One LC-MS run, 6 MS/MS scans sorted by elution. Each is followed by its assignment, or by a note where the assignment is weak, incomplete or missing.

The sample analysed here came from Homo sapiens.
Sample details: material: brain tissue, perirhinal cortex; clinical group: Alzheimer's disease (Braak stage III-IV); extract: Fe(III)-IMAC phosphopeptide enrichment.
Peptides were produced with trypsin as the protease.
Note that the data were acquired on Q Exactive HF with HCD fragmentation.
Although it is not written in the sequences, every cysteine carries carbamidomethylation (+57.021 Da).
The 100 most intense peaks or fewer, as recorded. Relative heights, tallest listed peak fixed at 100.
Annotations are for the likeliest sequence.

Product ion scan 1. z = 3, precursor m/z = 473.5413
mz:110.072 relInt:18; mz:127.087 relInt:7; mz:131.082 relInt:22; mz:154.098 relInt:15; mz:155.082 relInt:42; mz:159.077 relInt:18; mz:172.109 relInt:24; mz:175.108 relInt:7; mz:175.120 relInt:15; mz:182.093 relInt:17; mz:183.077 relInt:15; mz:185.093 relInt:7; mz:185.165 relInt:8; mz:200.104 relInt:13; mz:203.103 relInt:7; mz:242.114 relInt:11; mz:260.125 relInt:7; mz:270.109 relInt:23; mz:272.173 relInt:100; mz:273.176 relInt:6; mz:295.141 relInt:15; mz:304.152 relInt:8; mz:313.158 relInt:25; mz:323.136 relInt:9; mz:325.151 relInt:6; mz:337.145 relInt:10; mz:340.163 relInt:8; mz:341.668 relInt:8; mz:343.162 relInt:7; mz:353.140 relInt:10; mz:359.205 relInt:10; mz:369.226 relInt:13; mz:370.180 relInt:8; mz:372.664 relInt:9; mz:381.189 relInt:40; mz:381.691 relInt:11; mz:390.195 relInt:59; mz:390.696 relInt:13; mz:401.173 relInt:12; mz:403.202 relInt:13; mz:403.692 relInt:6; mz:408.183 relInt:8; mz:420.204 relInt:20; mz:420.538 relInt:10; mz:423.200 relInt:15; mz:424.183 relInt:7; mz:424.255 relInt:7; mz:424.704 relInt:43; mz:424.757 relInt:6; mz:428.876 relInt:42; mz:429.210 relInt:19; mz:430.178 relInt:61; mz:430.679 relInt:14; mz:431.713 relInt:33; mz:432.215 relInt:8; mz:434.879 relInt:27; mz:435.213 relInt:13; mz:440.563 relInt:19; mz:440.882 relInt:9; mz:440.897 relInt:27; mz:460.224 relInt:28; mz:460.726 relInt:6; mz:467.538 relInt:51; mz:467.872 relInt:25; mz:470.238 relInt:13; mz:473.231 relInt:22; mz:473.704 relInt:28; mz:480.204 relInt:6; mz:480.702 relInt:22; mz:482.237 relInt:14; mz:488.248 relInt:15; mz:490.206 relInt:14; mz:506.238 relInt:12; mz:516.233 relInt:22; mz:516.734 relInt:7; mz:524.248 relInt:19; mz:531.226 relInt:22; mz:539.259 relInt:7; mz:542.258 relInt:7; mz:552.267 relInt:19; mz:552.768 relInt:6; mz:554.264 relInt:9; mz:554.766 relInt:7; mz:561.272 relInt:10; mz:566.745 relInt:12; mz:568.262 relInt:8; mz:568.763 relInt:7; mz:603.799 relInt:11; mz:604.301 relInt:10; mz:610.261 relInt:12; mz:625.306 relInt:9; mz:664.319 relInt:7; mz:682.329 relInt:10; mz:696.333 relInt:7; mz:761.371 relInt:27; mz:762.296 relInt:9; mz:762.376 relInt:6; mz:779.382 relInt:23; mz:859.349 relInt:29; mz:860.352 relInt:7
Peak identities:
175.120: y1+
272.173: y2+
359.205: y3+
488.248: y4+
625.306: y5+
313.158: y5++
682.329: y6+
341.668: y6++
779.382: y7+
390.195: y7++
480.702: y8++
531.226: y9++
566.745: y10++
610.261: y11++
200.104: b2+
470.238: y4-H2O+
304.152: y5-H2O++
664.319: y6-H2O+
761.371: y7-H2O+
381.189: y7-H2O++
431.713: y8-H3PO4++
482.237: y9-H3PO4++
561.272: y11-H3PO4++
182.093: b2-H2O+
183.077: b2-NH3+
270.109: b3-NH3+
340.163: b4-H2O+
542.258: b6-H3PO4+
696.333: b8-H3PO4+
172.109: a2+
440.882: parent-H3PO4+++
467.538: parent-H2O+++
127.087: internal PG-CO
131.082: internal AS-CO
155.082: internal PG
159.077: internal AS
185.093: internal SP
242.114: internal SAT-H2O
260.125: internal SAT
110.072: H immonium
273.176: y2+ M+1
381.691: y7-H2O++ M+1
390.696: y7++ M+1
432.215: y8-H3PO4++ M+1
467.872: parent-H2O+++ M+1
762.376: y7-H2O+ M+1
Best candidate: QASATT(ph)PGHESPR
ID confidence: 0.70
Next best: QASATTPGHES(ph)PR 0.30
Too few site-determining ions to place the modification firmly.
Precursor neutral mass: 1417.602 Da

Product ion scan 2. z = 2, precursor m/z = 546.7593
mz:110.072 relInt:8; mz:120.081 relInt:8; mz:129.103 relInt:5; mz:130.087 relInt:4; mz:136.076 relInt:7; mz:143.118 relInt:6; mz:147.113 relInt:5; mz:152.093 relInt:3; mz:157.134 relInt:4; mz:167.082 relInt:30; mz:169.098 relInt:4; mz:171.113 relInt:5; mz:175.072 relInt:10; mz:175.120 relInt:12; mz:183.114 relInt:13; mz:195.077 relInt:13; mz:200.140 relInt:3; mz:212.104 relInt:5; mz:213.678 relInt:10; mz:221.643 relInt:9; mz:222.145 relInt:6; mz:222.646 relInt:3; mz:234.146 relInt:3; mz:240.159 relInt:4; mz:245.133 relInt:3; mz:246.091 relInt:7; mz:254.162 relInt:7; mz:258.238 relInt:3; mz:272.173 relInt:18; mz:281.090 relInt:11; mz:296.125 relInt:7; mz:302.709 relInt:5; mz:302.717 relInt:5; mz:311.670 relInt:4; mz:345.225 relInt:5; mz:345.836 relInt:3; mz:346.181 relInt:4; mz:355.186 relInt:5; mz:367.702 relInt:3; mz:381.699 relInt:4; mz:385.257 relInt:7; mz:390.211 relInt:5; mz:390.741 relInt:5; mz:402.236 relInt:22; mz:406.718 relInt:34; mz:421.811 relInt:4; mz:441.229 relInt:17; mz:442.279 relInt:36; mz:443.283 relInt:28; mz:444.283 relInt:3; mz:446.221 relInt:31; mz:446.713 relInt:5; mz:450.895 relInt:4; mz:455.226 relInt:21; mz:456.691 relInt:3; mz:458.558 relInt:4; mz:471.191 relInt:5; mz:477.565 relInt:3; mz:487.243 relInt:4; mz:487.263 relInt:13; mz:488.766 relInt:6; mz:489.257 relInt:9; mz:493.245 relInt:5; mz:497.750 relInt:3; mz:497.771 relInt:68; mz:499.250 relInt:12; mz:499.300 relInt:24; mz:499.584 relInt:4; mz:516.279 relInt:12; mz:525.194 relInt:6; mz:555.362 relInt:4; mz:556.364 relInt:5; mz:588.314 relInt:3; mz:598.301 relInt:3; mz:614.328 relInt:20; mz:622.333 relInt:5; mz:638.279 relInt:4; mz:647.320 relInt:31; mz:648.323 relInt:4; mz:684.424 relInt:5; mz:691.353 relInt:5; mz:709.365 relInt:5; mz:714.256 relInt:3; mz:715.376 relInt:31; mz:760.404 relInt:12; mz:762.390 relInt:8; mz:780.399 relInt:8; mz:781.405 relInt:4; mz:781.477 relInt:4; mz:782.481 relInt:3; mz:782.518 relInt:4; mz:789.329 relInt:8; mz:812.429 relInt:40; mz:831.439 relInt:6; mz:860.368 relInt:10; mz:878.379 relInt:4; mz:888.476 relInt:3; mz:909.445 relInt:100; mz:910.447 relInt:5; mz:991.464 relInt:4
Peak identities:
175.120: y1+
272.173: y2+
385.257: y3+
499.300: y4+
614.328: y5+
715.376: y6+
812.429: y7+
406.718: y7++
281.090: b2+
254.162: y2-H2O+
441.229: y8-H3PO4++
183.114: b2-H3PO4+
497.771: parent-H3PO4++
Best candidate: LS(ph)PTDNLPR
ID confidence: 0.99
Explained intensity: 29%; Precursor neutral mass: 1091.504 Da

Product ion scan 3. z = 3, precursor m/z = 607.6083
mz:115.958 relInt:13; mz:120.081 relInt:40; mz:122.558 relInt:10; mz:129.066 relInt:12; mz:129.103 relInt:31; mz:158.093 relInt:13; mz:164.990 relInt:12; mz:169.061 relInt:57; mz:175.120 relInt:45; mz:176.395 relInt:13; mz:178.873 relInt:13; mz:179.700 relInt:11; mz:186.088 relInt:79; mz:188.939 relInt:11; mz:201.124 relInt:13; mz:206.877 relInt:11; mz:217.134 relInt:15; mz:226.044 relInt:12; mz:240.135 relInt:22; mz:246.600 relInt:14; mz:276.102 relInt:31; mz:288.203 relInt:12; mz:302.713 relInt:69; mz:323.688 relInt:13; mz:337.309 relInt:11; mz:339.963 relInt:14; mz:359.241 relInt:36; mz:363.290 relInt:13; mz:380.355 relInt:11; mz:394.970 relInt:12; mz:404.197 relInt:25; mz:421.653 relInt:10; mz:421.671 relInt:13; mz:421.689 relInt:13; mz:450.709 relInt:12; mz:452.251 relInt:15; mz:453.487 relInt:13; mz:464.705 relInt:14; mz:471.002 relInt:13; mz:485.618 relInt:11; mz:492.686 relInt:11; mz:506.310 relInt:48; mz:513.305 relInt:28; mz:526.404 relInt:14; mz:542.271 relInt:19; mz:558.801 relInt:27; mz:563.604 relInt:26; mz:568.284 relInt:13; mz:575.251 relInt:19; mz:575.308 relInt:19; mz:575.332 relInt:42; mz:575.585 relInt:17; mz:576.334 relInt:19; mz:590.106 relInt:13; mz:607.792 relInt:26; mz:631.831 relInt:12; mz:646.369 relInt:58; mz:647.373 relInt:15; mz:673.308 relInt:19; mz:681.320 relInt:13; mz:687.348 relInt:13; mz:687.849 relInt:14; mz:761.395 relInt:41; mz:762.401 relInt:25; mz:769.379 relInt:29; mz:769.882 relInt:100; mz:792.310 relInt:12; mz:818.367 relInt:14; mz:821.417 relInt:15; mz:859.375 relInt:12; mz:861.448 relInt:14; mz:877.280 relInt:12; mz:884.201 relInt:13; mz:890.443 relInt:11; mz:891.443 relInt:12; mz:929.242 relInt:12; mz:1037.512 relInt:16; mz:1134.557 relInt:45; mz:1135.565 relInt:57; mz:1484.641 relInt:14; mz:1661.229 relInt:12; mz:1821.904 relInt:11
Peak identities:
175.120: y1+
288.203: y2+
359.241: y3+
506.310: y4+
673.308: y5+
859.375: y7+
818.367: y13++
186.088: b2+
575.332: y5-H3PO4+
646.369: y6-H3PO4+
323.688: y6-H3PO4++
761.395: y7-H3PO4+
890.443: y8-H3PO4+
1037.512: y9-H3PO4+
1134.557: y10-H3PO4+
631.831: y11-H3PO4++
769.379: y13-H3PO4++
169.061: b2-NH3+
158.093: a2+
404.197: internal M(ox)QK
120.081: F immonium
576.334: y5-H3PO4+ M+1
647.373: y6-H3PO4+ M+1
762.401: y7-H3PO4+ M+1
1135.565: y10-H3PO4+ M+1
Best candidate: GQM(ox)QKPFEDAS(ph)FALR
ID confidence: 0.99
Explained intensity: 44%; Precursor neutral mass: 1819.803 Da

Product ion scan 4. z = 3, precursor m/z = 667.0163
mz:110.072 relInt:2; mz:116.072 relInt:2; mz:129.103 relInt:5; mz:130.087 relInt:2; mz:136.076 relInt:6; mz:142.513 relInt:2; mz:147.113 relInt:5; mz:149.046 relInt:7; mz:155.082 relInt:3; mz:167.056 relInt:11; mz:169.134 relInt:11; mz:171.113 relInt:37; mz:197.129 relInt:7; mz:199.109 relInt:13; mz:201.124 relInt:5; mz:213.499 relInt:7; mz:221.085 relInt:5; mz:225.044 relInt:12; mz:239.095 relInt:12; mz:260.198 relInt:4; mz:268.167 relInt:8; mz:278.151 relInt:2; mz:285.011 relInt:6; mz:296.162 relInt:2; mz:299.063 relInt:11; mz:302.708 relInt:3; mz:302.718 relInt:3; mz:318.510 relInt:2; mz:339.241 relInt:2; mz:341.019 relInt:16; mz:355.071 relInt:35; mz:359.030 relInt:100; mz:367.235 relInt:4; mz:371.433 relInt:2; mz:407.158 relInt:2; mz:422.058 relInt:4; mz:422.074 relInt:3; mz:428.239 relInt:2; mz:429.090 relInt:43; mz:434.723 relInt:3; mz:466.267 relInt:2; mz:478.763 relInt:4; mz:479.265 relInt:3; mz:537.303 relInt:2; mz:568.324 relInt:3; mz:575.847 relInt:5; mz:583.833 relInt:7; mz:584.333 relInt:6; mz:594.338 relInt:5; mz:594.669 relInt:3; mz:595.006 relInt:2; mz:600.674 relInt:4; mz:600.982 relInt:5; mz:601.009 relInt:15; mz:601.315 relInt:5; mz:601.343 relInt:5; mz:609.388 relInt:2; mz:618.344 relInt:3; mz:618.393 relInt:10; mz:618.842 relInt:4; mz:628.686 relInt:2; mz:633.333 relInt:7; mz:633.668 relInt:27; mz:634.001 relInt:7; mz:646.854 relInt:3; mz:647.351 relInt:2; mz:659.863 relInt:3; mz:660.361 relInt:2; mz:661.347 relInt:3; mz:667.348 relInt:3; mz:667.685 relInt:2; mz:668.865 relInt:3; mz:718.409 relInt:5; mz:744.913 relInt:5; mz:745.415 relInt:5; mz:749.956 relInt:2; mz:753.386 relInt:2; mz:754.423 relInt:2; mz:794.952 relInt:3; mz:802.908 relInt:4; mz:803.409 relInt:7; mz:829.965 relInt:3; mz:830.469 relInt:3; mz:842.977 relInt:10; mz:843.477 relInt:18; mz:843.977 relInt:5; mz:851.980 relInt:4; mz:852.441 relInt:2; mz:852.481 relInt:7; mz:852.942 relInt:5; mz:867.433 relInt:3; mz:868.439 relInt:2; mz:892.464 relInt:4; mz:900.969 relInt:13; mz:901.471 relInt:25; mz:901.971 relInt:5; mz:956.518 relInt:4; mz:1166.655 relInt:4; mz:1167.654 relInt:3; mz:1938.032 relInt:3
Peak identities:
147.113: y1+
260.198: y2+
718.409: y7+
428.239: y8++
956.518: y9+
478.763: y9++
1166.655: y11+
583.833: y11++
802.908: y15++
852.441: y16++
900.969: y17++
600.982: y17+++
633.333: y18+++
199.109: b2+
296.162: b3+
466.267: b5+
129.103: y1-H2O+
130.087: y1-NH3+
201.124: y4-NH3++
618.344: y12-H3PO4++
668.865: y13-H3PO4++
851.980: y17-H3PO4++
892.464: y17-NH3++
278.151: b3-H2O+
171.113: a2+
268.167: a3+
367.235: internal PVAV
110.072: H immonium
479.265: y9++ M+1
584.333: y11++ M+1
601.315: y17+++ M+1
618.842: y12-H3PO4++ M+1
803.409: y15++ M+1
852.481: y17-H3PO4++ M+1
901.471: y17++ M+1
901.971: y17++ M+2
1167.654: y11+ M+1
Best candidate: TPPVAVTS(ph)PITHTAQSALK
ID confidence: 0.98
Explained intensity: 31%; Precursor neutral mass: 1998.027 Da

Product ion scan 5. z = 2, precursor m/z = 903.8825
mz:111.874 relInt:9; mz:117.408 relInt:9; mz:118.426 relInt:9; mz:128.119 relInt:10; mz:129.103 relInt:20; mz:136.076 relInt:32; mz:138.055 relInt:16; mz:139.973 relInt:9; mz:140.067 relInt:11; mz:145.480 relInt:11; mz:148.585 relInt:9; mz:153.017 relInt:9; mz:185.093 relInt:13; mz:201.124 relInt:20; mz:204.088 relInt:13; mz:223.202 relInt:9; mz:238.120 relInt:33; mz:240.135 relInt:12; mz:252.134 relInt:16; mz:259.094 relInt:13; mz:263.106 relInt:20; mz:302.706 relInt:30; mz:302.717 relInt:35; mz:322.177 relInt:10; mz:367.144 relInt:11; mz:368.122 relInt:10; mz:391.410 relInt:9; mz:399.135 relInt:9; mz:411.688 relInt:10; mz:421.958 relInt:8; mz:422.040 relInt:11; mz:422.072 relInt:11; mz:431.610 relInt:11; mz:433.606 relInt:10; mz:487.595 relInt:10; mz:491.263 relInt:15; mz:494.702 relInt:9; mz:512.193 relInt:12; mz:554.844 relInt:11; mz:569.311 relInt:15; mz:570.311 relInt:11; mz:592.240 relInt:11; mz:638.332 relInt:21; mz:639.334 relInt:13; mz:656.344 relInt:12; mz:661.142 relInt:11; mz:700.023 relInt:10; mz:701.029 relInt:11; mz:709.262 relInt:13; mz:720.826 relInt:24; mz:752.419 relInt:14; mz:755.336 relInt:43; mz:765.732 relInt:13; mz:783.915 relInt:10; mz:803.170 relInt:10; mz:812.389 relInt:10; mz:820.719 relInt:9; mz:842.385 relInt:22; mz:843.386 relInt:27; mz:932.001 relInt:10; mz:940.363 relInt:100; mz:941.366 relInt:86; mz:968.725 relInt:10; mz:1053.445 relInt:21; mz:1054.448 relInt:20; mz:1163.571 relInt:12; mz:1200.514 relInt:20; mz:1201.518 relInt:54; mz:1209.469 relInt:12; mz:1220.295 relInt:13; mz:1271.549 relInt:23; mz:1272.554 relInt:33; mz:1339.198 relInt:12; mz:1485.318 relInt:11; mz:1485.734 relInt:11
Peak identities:
940.363: y8+
1053.445: y9+
1200.514: y10+
1271.549: y11+
201.124: b2+
368.122: b3+
129.103: y1-H2O+
842.385: y8-H3PO4+
656.344: b7-H3PO4+
240.135: internal PAA
941.366: y8+ M+1
1054.448: y9+ M+1
1272.554: y11+ M+1
Best candidate: LSS(ph)PAAFLPACNSPS(ph)K
ID confidence: 0.45
Next best: LSS(ph)PAAFLPACNS(ph)PSK 0.45
Too few site-determining ions to place the modification firmly.
Precursor neutral mass: 1805.750 Da

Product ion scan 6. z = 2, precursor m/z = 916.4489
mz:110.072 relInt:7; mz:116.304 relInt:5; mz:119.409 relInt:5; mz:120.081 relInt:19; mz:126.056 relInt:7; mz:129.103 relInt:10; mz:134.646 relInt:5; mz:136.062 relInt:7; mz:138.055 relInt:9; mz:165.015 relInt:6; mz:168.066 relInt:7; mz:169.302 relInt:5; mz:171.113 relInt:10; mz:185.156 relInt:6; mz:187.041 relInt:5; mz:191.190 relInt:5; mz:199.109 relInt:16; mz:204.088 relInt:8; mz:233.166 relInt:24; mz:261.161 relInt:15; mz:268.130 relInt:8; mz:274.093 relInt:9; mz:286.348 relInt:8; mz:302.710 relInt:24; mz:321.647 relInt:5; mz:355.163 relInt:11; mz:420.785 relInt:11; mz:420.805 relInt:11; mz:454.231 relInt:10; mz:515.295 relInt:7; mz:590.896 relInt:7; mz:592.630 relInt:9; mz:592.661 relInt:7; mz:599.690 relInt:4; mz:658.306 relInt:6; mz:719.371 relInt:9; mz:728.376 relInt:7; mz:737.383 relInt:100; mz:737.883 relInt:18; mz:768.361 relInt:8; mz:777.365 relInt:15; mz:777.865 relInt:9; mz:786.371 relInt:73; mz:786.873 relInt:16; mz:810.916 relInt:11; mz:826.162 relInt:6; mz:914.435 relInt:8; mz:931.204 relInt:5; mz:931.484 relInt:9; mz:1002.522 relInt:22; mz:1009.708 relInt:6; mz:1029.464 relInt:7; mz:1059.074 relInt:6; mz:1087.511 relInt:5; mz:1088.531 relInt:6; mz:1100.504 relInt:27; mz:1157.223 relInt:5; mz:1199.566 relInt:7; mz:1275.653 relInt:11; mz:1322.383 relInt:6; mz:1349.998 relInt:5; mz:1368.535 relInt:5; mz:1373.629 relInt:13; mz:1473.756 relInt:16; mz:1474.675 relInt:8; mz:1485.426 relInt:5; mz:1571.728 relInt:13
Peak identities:
914.435: y8+
1029.464: y9+
1100.504: y10+
1199.566: y11+
1373.629: y13+
1474.675: y14+
1571.728: y15+
786.371: y15++
261.161: b2+
515.295: y5-H3PO4+
931.484: y9-H3PO4+
1002.522: y10-H3PO4+
1275.653: y13-H3PO4+
1473.756: y15-H3PO4+
737.383: y15-H3PO4++
777.365: y15-H2O++
810.916: y16-H3PO4++
1088.531: b11-H2O+
233.166: a2+
171.113: internal VA
199.109: internal PT
120.081: F immonium
737.883: y15-H3PO4++ M+1
777.865: y15-H2O++ M+1
786.873: y15++ M+1
Best candidate: LFPTSSVADSTLGS(ph)LTR
ID confidence: 0.60
Next best: LFPTSSVADSTLGSLT(ph)R 0.30; LFPTSSVADS(ph)TLGSLTR 0.05
Too few site-determining ions to place the modification firmly.
Precursor neutral mass: 1830.883 Da